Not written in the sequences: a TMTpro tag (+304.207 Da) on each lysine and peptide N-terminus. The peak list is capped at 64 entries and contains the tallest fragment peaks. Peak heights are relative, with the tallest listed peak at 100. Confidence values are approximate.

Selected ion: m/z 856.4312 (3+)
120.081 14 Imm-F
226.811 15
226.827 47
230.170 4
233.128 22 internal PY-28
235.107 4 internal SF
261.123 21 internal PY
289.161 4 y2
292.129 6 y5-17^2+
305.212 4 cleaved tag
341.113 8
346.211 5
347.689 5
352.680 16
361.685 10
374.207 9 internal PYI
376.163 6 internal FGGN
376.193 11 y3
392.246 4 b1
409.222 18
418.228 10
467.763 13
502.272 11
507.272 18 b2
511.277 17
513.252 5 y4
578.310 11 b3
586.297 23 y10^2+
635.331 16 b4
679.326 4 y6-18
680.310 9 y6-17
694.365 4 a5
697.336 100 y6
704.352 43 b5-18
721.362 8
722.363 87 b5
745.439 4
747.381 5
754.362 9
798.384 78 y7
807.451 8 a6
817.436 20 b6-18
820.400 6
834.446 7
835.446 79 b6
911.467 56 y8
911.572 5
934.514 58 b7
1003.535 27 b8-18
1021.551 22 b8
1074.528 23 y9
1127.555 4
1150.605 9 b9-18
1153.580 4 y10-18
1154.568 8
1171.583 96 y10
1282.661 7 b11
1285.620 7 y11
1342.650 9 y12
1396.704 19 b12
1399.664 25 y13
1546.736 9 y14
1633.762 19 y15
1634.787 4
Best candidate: SDAGSLVSFGGNPYITPSHSNR [99%]
Modified residues: only the fixed ones; Formula: C105[13C]7H172N30[15N]2O37; Calculated monoisotopic mass: 2566.2737 Da; Explained intensity: 81%; Bond coverage: 19 of 21; From protein: VWFA domain-containing protein (Bd0875, Q6MPH9); Protein's organism: Bdellovibrio bacteriovorus

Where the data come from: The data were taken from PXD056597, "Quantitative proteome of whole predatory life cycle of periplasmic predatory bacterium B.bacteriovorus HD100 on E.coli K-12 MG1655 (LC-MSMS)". Sample origin: Bdellovibrio bacteriovorus HD100. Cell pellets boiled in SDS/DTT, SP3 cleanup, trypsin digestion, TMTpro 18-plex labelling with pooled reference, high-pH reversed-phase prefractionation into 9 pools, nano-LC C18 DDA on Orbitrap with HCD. The sample: strain: HD100 and K-12 MG1655; material: cell pellet; genotype: wild type; medium: Ca/HEPES buffer. The proteins underwent trypsin digestion. Instrument used: Orbitrap Fusion Lumos.